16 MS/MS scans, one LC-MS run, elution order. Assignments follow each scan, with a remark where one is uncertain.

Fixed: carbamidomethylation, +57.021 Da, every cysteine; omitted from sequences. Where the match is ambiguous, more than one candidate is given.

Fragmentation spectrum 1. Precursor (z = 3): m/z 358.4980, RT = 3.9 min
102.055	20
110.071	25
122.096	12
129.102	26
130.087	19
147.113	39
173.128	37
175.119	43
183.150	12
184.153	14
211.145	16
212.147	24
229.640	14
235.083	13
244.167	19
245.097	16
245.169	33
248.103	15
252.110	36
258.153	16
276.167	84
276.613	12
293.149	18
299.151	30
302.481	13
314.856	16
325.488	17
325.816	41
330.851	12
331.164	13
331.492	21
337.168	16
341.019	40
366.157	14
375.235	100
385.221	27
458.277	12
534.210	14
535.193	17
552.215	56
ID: NHNEGM[+15.9949]VTR - 0.99
PTMs: oxidation on M6
Backbone bonds with an ion: 7 of 8
Protein match: Secretogranin-1 (CHGB, P05060)
Order taken from the database: N1-H2
Assignments: 102.055 -> imm. E; 110.071 -> imm. H; 175.119 -> y1; 235.083 -> b2-NH3; 248.103 -> b4 2+; 252.110 -> b2; 258.153 -> y2-H2O; 276.167 -> y2; 276.613 -> b5 2+; 337.168 -> parent-CH4SO 3+; 366.157 -> b3; 375.235 -> y3; 534.210 -> b5-H2O; 535.193 -> b5-NH3; 552.215 -> b5

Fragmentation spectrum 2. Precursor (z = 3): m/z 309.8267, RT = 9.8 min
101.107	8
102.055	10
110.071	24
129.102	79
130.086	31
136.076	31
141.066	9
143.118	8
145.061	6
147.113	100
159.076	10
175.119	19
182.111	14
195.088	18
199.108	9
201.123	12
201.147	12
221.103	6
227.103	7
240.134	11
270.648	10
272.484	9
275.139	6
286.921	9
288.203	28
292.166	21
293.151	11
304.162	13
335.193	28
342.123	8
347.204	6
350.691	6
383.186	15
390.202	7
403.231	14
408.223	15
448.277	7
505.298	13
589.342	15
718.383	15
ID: GEGTSAHLR - 0.90
PTMs: none
Backbone bonds with an ion: 3 of 8
Protein match: ADP-ribosyl cyclase/cyclic ADP-ribose hydrolase 2 (BST1, Q10588)
Order taken from the database: G1-T4, S5-H7
Assignments: 102.055 -> imm. E; 110.071 -> imm. H; 159.076 -> a2; 175.119 -> y1; 288.203 -> y2; 292.166 -> y5 2+

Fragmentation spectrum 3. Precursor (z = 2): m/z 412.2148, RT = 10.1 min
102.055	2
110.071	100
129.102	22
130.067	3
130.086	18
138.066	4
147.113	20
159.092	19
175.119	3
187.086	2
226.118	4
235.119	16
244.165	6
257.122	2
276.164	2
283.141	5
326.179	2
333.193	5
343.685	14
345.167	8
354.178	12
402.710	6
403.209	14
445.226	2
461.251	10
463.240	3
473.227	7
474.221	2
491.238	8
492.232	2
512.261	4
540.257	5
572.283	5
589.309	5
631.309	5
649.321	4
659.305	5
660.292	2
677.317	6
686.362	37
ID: HPQGAWK - 0.99
PTMs: none
Backbone bonds with an ion: 5 of 6
Protein match: Secretogranin-1 (CHGB, P05060)
Order taken from the database: G4-A5
Assignments: 110.071 -> imm. H; 129.102 -> y1-H2O; 130.086 -> y1-NH3; 147.113 -> y1; 159.092 -> imm. W; 226.118 -> int. PQ; 235.119 -> b2; 257.122 -> int. QGA; 283.141 -> int. PQG; 333.193 -> y2; 343.685 -> y6 2+; 345.167 -> b3-H2O; 354.178 -> int. PQGA; 403.209 -> parent-H2O 2+; 461.251 -> y4; 463.240 -> a5; 473.227 -> b5-H2O; 491.238 -> b5; 540.257 -> int. PQGAW; 572.283 -> y5-NH3; 589.309 -> y5; 649.321 -> a6; 659.305 -> b6-H2O; 660.292 -> b6-NH3; 677.317 -> b6; 686.362 -> y6

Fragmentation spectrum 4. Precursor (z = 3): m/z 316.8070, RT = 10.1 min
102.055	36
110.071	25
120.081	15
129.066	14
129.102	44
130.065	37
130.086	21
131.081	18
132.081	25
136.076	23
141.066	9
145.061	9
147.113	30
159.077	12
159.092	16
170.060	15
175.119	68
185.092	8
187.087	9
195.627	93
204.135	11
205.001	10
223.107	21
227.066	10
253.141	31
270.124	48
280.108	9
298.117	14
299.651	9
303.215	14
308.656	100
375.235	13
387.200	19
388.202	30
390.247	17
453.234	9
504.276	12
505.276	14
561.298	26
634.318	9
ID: SADDFHEK - 0.90
PTMs: none
Backbone bonds with an ion: 2 of 7
Protein match: Carbohydrate sulfotransferase 15 (CHST15, Q7LFX5)
Order taken from the database: S1-A2, D3-E7
Assignments: 102.055 -> imm. E; 110.071 -> imm. H; 120.081 -> imm. F; 129.102 -> y1-H2O; 130.086 -> y1-NH3; 131.081 -> a2; 141.066 -> b2-H2O; 147.113 -> y1; 159.077 -> b2

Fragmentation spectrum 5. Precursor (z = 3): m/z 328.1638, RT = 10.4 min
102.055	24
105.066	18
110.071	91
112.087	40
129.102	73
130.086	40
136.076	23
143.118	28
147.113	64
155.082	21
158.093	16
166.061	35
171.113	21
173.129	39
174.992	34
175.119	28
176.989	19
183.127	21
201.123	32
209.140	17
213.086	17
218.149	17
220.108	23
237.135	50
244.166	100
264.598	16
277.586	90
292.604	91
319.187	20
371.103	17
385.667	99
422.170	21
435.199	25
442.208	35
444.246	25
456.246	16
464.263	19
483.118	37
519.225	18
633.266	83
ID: LVHGGPCDK - 0.99
PTMs: only the fixed ones
Backbone bonds with an ion: 6 of 8
Protein match: Kallikrein-6 (KLK6, Q92876)
Order taken from the database: C7-D8
Assignments: 110.071 -> imm. H; 129.102 -> y1-H2O; 130.086 -> y1-NH3; 147.113 -> y1; 385.667 -> y7 2+; 422.170 -> y3; 435.199 -> y8 2+; 464.263 -> b5; 519.225 -> y4; 633.266 -> y6

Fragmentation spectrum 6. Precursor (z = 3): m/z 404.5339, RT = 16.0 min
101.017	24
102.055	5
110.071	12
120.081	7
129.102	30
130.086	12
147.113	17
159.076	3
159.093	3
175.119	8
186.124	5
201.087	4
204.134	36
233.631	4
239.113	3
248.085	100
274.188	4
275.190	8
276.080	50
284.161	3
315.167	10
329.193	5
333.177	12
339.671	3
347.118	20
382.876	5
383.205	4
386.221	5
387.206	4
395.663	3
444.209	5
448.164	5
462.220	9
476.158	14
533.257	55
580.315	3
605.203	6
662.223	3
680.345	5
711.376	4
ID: [-17.0265]-QQLVETHM[+15.9949]AR - 0.40; else TFLSSPM[+15.9949]EVGK - 0.05
Another sequence also explains some of the peaks.
Assignments for the first candidate: 102.055 -> imm. E; 110.071 -> imm. H; 175.119 -> y1; 329.193 -> y3-CH4SO

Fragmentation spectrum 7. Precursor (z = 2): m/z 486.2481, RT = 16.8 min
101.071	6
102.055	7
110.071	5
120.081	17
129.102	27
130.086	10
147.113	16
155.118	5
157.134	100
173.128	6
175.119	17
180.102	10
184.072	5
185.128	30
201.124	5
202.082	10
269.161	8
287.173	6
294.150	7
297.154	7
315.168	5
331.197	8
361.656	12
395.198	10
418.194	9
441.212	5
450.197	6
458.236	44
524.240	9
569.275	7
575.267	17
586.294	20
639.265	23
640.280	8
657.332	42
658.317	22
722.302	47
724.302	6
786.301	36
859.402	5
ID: GGSLAQPADR - 0.99
PTMs: none
Backbone bonds with an ion: 5 of 9
Protein match: C-type lectin domain family 11 member A (CLEC11A, Q9Y240)
Order taken from the database: G1-S3, P7-D9
Assignments: 101.071 -> imm. Q; 175.119 -> y1; 184.072 -> b3-H2O; 202.082 -> b3; 287.173 -> a4; 297.154 -> b4-H2O; 315.168 -> b4; 441.212 -> y4-NH3; 458.236 -> y4; 586.294 -> y5; 657.332 -> y6
Likely also present: ALM[+15.9949]DETM[+15.9949]K (2+), giving 147.113 -> y1; 185.128 -> b2; 294.150 -> y2; 395.198 -> y3; 524.240 -> y4; 639.265 -> y5; 786.301 -> y6

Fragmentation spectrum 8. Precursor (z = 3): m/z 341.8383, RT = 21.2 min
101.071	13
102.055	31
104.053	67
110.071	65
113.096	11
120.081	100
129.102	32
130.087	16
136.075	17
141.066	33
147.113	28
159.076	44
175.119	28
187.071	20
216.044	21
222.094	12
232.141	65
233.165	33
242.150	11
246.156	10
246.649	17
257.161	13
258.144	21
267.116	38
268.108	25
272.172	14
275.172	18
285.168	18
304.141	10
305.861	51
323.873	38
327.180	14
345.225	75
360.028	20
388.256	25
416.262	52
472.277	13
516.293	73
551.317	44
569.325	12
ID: GEPSHPFPR - 0.99
PTMs: none
Backbone bonds with an ion: 5 of 8
Protein match: Multiple epidermal growth factor-like domains protein 9 (MEGF9, Q9H1U4)
Order taken from the database: G1-E2, P3-S4, P6-F7
Assignments: 102.055 -> imm. E; 110.071 -> imm. H; 120.081 -> imm. F; 159.076 -> a2; 175.119 -> y1; 187.071 -> b2; 272.172 -> y2; 327.180 -> y5 2+; 516.293 -> y4

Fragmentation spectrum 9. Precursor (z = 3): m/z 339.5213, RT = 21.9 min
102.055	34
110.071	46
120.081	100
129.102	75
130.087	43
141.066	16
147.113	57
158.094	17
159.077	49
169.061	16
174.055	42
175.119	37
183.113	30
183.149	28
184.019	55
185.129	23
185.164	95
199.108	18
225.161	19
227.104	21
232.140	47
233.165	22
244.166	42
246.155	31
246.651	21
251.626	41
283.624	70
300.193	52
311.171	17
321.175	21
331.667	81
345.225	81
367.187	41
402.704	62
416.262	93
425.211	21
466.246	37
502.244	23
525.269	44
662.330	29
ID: VIAAHGFSSK - 0.99
PTMs: none
Backbone bonds with an ion: 6 of 9
Protein match: UDP-GalNAc:beta-1,3-N-acetylgalactosaminyltransferase 1 (B3GALNT1, O75752)
Order taken from the database: V1-I2, G6-F7
Assignments: 110.071 -> imm. H; 120.081 -> imm. F; 129.102 -> y1-H2O; 130.087 -> y1-NH3; 147.113 -> y1; 185.164 -> a2; 246.651 -> b5 2+; 321.175 -> y3; 331.667 -> y6 2+; 367.187 -> y7 2+; 402.704 -> y8 2+; 525.269 -> y5; 662.330 -> y6

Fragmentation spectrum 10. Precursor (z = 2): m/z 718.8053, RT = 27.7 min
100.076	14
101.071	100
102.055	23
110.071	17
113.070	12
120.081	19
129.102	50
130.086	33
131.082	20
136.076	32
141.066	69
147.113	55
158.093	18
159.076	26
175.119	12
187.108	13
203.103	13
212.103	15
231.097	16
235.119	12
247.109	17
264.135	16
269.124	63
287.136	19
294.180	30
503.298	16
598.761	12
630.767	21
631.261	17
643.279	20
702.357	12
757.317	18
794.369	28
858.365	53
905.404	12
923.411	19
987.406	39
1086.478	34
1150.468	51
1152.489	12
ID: GTQYETNSM[+15.9949]DFK - 0.99
PTMs: oxidation on M9
Backbone bonds with an ion: 8 of 11
Protein match: Cadherin-4 (CDH4, P55283)
Order taken from the database: G1-T2, S8-D10
Assignments: 101.071 -> imm. Q; 102.055 -> imm. E; 120.081 -> imm. F; 129.102 -> y1-H2O; 130.086 -> y1-NH3; 131.082 -> a2; 136.076 -> imm. Y; 141.066 -> b2-H2O; 147.113 -> y1; 159.076 -> b2; 203.103 -> int. ET-CO; 231.097 -> int. ET; 269.124 -> b3-H2O; 287.136 -> b3; 294.180 -> y2; 630.767 -> y10-H2O 2+; 631.261 -> y10-NH3 2+; 643.279 -> y5; 757.317 -> y6; 794.369 -> y7-CH4SO; 858.365 -> y7; 923.411 -> y8-CH4SO; 987.406 -> y8; 1086.478 -> y9-CH4SO; 1150.468 -> y9

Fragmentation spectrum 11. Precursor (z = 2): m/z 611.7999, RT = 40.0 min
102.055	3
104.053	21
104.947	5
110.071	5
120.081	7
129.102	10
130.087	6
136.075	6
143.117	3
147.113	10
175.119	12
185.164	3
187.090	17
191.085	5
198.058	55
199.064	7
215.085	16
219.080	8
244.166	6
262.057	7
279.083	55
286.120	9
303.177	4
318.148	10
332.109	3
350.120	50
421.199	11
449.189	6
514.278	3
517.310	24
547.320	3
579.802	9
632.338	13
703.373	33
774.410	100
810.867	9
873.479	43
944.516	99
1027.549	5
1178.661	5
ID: MM[+15.9949]AVAADTLQR - 0.70; else M[+15.9949]MAVAADTLQR - 0.25
Positional isomers that this scan does not fully resolve.
Protein match: Beta-Ala-His dipeptidase (CNDP1, Q96KN2)
Assignments for the first candidate: 104.053 -> imm. M; 175.119 -> y1; 191.085 -> int. M[+15.9949]A-CO; 215.085 -> b2-CH4SO; 219.080 -> int. M[+15.9949]A; 279.083 -> b2; 286.120 -> b3-CH4SO; 303.177 -> y2; 318.148 -> int. M[+15.9949]AV; 332.109 -> b3-H2O; 350.120 -> b3; 449.189 -> b4; 517.310 -> y4; 579.802 -> parent-CH4SO 2+; 632.338 -> y5; 703.373 -> y6; 774.410 -> y7; 873.479 -> y8; 944.516 -> y9; 1027.549 -> y10-CH4SO

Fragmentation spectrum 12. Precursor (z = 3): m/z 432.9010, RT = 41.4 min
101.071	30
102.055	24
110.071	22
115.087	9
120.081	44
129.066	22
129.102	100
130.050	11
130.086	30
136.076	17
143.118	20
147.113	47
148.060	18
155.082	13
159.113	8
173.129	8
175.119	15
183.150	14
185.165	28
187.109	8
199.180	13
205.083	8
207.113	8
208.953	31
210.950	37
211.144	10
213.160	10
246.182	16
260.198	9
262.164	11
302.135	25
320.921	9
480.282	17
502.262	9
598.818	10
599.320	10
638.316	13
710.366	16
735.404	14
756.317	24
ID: TKPLM[+15.9949]TEFSVK - 0.90
PTMs: oxidation on M5
Backbone bonds with an ion: 4 of 10
Protein match: Inter-alpha-trypsin inhibitor heavy chain H5 (ITIH5, Q86UX2)
Order taken from the database: T1-M5, T6-E7, F8-S9
Assignments: 102.055 -> imm. E; 120.081 -> imm. F; 129.102 -> y1-H2O; 130.086 -> y1-NH3; 147.113 -> y1; 246.182 -> y2; 480.282 -> y4; 710.366 -> y6

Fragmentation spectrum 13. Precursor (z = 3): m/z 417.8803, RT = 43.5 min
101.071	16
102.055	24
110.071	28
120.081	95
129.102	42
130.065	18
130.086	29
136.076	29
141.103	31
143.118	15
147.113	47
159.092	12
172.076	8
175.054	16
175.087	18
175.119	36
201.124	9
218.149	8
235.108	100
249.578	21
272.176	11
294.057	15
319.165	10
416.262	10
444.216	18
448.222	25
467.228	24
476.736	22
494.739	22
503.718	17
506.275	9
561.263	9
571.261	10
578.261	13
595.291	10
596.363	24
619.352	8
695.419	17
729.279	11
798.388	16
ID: IWGPGGLDHSGR - 0.99
PTMs: none
Backbone bonds with an ion: 6 of 11
Protein match: Cell migration-inducing and hyaluronan-binding protein (CEMIP, Q8WUJ3)
Order taken from the database: I1-W2, G5-L7, D8-H9, S10-G11
Assignments: 110.071 -> imm. H; 159.092 -> imm. W; 175.119 -> y1; 272.176 -> a2; 448.222 -> y9 2+; 467.228 -> b9 2+; 476.736 -> y10 2+; 561.263 -> y11-NH3 2+; 571.261 -> y5; 798.388 -> y8

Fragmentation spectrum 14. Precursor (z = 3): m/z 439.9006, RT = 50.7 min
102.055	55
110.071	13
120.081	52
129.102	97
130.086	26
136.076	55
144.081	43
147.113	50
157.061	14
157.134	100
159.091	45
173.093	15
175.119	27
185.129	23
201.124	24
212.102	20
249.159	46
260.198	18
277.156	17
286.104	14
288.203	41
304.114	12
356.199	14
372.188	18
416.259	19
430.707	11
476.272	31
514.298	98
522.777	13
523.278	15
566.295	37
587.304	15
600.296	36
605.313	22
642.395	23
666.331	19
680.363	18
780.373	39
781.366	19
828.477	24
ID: KNEIDLESELK - 0.99
PTMs: none
Backbone bonds with an ion: 6 of 10
Protein match: Isoform 3 of Mannan-binding lectin serine protease 1 (MASP1, P48740-3)
Order taken from the database: K1-E3, I4-D5, S8-E9
Assignments: 102.055 -> imm. E; 129.102 -> y1-H2O; 130.086 -> y1-NH3; 147.113 -> y1; 260.198 -> y2; 372.188 -> b3; 476.272 -> y4; 587.304 -> y5-H2O; 600.296 -> b5; 605.313 -> y5

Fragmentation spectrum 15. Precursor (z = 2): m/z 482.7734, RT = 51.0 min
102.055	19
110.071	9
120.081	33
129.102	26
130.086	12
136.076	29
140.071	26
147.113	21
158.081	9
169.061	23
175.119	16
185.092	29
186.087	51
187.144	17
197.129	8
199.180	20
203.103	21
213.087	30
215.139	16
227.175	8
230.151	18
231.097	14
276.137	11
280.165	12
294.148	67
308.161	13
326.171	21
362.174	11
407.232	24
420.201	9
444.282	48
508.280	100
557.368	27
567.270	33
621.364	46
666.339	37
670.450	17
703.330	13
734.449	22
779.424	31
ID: ETLITIM[+15.9949]K - 0.99
PTMs: oxidation on M7
Backbone bonds with an ion: 6 of 7
Protein match: Secretogranin-3 (SCG3, Q8WXD2)
Order taken from the database: E1-T2
Assignments: 102.055 -> a1; 129.102 -> y1-H2O; 130.086 -> y1-NH3; 147.113 -> y1; 203.103 -> a2; 213.087 -> b2-H2O; 230.151 -> y2-CH4SO; 231.097 -> b2; 276.137 -> y2-H2O; 294.148 -> y2; 326.171 -> b3-H2O; 362.174 -> int. TIM[+15.9949]; 407.232 -> y3; 444.282 -> y4-CH4SO; 508.280 -> y4; 557.368 -> y5-CH4SO; 621.364 -> y5; 670.450 -> y6-CH4SO; 734.449 -> y6

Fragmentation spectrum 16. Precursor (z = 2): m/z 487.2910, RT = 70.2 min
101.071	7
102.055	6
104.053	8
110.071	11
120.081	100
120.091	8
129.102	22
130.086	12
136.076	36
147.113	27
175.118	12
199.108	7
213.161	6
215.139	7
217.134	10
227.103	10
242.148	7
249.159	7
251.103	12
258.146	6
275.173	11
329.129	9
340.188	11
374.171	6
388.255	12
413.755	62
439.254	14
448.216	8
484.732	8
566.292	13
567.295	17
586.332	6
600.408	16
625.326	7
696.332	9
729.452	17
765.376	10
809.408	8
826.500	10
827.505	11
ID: FPELVIQK - 0.99
PTMs: none
Backbone bonds with an ion: 6 of 7
Protein match: Protocadherin-17 (PCDH17, O14917)
Order taken from the database: L4-V5
Assignments: 101.071 -> imm. Q; 102.055 -> imm. E; 120.081 -> imm. F; 129.102 -> y1-H2O; 130.086 -> y1-NH3; 147.113 -> y1; 199.108 -> int. PE-CO; 213.161 -> int. LV; 217.134 -> a2; 227.103 -> int. PE; 242.148 -> int. IQ; 258.146 -> y2-NH3; 275.173 -> y2; 340.188 -> int. PEL; 374.171 -> b3; 388.255 -> y3; 413.755 -> y7 2+; 439.254 -> int. PELV; 600.408 -> y5; 729.452 -> y6; 826.500 -> y7

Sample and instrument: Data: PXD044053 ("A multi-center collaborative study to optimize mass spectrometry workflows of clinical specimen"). Organism(s): Homo sapiens. For digestion, trypsin was used. The fragmentation method was HCD.